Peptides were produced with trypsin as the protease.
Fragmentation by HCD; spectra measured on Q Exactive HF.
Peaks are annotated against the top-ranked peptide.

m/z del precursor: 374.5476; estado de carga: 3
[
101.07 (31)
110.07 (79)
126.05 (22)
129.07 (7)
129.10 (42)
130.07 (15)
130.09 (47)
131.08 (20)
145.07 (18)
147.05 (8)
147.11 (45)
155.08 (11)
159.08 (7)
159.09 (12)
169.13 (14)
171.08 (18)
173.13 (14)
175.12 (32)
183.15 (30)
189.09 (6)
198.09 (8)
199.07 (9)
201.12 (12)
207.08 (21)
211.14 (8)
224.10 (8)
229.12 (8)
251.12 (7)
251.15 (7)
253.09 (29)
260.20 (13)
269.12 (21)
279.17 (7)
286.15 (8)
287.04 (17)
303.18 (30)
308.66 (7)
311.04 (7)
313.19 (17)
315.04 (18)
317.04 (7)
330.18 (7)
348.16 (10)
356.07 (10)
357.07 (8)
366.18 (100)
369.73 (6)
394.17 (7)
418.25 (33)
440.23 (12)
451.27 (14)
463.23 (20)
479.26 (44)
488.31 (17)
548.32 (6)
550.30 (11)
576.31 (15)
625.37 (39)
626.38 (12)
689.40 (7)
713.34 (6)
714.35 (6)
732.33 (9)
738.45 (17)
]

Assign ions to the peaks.
101.07 [a1], 110.07 [imm(H)], 129.10 [y1-H2O], 130.09 [y1-NH3], 131.08 [internal SA-CO], 147.11 [y1], 159.08 [internal SA], 183.15 [internal PL-CO], 198.09 [b2-H2O], 199.07 [b2-NH3], 201.12 [internal DL-CO], 211.14 [internal PL], 229.12 [internal DL], 251.15 [internal LH], 253.09 [internal HD], 260.20 [y2], 269.12 [b3-H2O], 279.17 [y7+++], 308.66 [b6-H2O++], 313.19 [y5++], 366.18 [b4-H2O], 369.73 [y6++], 418.25 [y7++], 463.23 [internal PLHD], 479.26 [b5-H2O], 488.31 [y4], 576.31 [internal PLHDL], 625.37 [y5], 689.40 [internal PLHDLL], 732.33 [b7-NH3], 738.45 [y6]

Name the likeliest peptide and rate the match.
QSAPLHDLLK (0.99)